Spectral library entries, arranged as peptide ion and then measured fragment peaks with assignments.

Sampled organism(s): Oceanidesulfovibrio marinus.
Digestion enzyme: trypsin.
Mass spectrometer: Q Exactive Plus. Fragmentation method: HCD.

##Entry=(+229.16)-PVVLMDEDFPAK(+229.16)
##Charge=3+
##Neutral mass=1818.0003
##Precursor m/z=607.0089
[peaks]
102.055;5% (imm. E)
104.053;9% (imm. M)
120.081;86% (imm. F)
136.076;5%
141.102;6% (int. PA-CO)
169.097;5% (int. PA)
187.107;9%
217.082;5% (int. DE-CO)
220.240;6%
230.170;16% (intact tag)
239.103;3%
240.099;26%
245.077;15% (int. DE)
247.074;8% (int. MD)
272.686;69% (y3²⁺)
302.134;8%
303.131;63%
346.220;5% (y4²⁺)
360.103;11% (int. DED)
360.157;4% (int. LMD)
376.275;35% (y1)
398.296;4% (a2)
400.275;6%
414.208;10%
415.218;5%
416.215;41%
423.212;3%
426.291;15% (b2)
433.279;7%
447.312;43% (y2)
449.726;10%
460.287;4%
483.805;14%
491.143;4% (int. MDED)
499.342;5%
517.780;4%
525.359;37% (b3)
541.318;3%
543.364;4%
544.365;100% (y3)
556.364;5%
576.837;5%
589.330;7%
612.355;8%
627.402;6%
638.443;37% (b4)
684.423;39%
687.349;5%
691.433;7% (y4)
702.413;10%
765.376;7%
769.489;14% (b5)
797.508;33%
815.496;5%
827.409;5%
878.459;7%
884.512;14% (b6)
886.529;5%
910.593;12%
927.618;3%
987.494;8%
1013.553;4% (b7)
1128.580;32% (b8)
1275.650;4% (b9)
END
Conf.: almost certain, 99%

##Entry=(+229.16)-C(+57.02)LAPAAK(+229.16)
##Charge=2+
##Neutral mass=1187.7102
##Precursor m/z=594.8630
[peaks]
110.071;25%
136.075;9%
148.711;5%
149.044;9%
167.055;15%
173.149;5%
175.119;20%
175.156;5%
176.159;6%
221.084;15%
221.192;9%
222.084;5%
230.170;72% (intact tag)
239.094;34%
240.094;13%
241.091;8%
248.180;15%
268.977;11%
273.212;7%
281.051;6%
285.009;55%
287.006;18%
299.061;36%
301.058;13%
301.206;21%
303.019;7%
303.177;5%
355.069;96%
356.069;100%
357.066;61%
358.228;5%
360.223;7%
362.205;11% (a1)
372.244;9%
373.078;6%
376.275;22% (y1)
390.200;34% (b1)
393.232;7%
417.034;6%
418.993;7%
419.994;8%
420.992;5%
429.265;14%
447.275;6%
447.311;13% (y2)
475.288;7% (a2)
503.283;31% (b2)
546.327;6% (a3)
562.349;6%
574.321;61% (b3)
580.011;6%
580.345;5%
582.381;6%
615.401;81% (y4)
636.316;6%
686.439;27% (y5)
781.346;6%
795.465;8%
799.522;12% (y6)
813.448;7% (b6)
959.553;8%
1030.591;21%
1031.593;29%
1034.599;14%
END
Conf.: highly likely, 95%

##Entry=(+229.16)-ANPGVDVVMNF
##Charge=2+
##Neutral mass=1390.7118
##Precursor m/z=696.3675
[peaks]
101.071;14%
104.053;32% (imm. M)
110.072;10%
120.081;36% (imm. F)
133.086;12%
136.076;48%
159.091;8%
166.086;8% (y1)
175.119;21%
187.108;8%
201.087;9%
207.113;6%
215.103;9%
221.092;8%
230.170;23% (intact tag)
242.150;18%
246.076;14%
246.090;24%
248.180;8%
263.102;23% (y2-NH3)
280.129;29% (y2)
285.166;11%
301.207;8% (b1)
334.699;21%
345.176;10%
346.142;6%
355.686;9%
369.176;18% (int. PGVD)
376.275;23%
383.699;6%
391.204;8%
392.213;38%
394.143;7% (y3-NH3)
402.219;6%
411.169;6% (y3)
413.213;10%
415.250;47% (b2)
430.240;22%
441.748;17%
473.327;6%
487.269;8%
531.287;16%
569.323;19% (b4)
601.314;20%
620.323;10%
660.331;14%
668.393;17% (b5)
689.346;20%
707.356;32%
714.395;7%
783.419;100% (b6)
789.373;15%
792.446;6%
820.439;26%
860.410;17%
882.488;51% (b7)
933.523;10%
934.528;11%
981.556;36% (b8)
1023.472;12%
1024.476;12%
1061.583;6%
1062.583;8%
1112.599;7% (b9)
END
Conf.: almost certain, 99%

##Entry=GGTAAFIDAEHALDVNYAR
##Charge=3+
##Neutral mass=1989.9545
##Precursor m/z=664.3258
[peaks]
110.071;26% (imm. H)
120.081;51% (imm. F)
136.076;35% (imm. Y)
158.092;20% (y1-NH3)
166.087;15%
166.096;11%
170.092;9%
175.119;100% (y1)
198.087;28% (b3-H2O)
206.092;8%
216.098;18% (b3)
219.112;8%
220.236;19%
230.170;48%
241.129;24%
243.134;7%
248.181;9%
269.124;20% (b4-H2O)
273.212;16%
301.207;47%
305.161;14%
312.166;8%
321.155;27%
340.160;13% (b5-H2O)
376.275;11%
414.291;37%
440.760;7%
468.224;9%
485.250;31%
523.262;7% (y4)
527.375;24%
529.773;14% (y9²⁺)
535.343;9%
622.331;19% (y5)
632.867;9%
633.369;55%
646.375;20%
655.358;9%
656.418;23%
671.314;26%
687.325;9% (y12²⁺)
713.438;8%
737.360;12% (y6)
743.865;14% (y13²⁺)
800.356;8%
817.401;15% (y14²⁺)
842.481;40%
850.439;16% (y7)
852.923;9% (y15²⁺)
880.512;10%
913.441;15%
914.444;16%
921.479;26% (y8)
989.550;15%
990.552;22%
1026.525;11%
1027.529;18%
1058.535;12% (y9)
1097.564;7%
1098.565;10%
1153.614;9%
1168.598;12%
1169.601;41%
1170.600;43%
END
Conf.: almost certain, 99%

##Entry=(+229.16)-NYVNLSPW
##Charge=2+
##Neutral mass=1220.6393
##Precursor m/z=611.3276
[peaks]
110.071;4%
115.087;5%
120.081;23%
136.075;4% (imm. Y)
149.045;6%
156.076;6%
157.097;4%
159.091;4% (imm. W)
167.055;9%
167.081;4%
175.119;6%
185.092;6%
188.070;6%
205.097;15% (y1)
221.075;5%
221.084;8%
222.084;4%
226.118;4%
230.170;14% (intact tag)
239.094;25%
253.129;4%
285.009;15%
299.061;20%
302.149;100% (y2)
316.128;5%
341.145;4%
343.253;5%
344.212;7% (b1)
355.069;71%
356.070;100%
357.067;12%
374.080;5%
376.275;13%
389.181;4% (y3)
415.036;4%
416.036;9%
418.994;4%
419.995;7%
426.234;4%
433.297;6%
442.321;4%
479.281;4% (a2)
507.276;15% (b2)
523.343;11%
525.303;4%
556.365;12%
570.323;8%
573.306;6%
606.344;14% (b3)
622.411;5%
673.400;3%
704.347;10%
720.386;29% (b4)
736.397;6%
754.407;4%
805.476;5% (a5)
817.431;7%
833.471;17% (b5)
892.508;5% (a6)
896.506;4%
901.476;6%
902.486;8% (b6-H2O)
920.502;18% (b6)
937.533;4%
END
Conf.: almost certain, 99%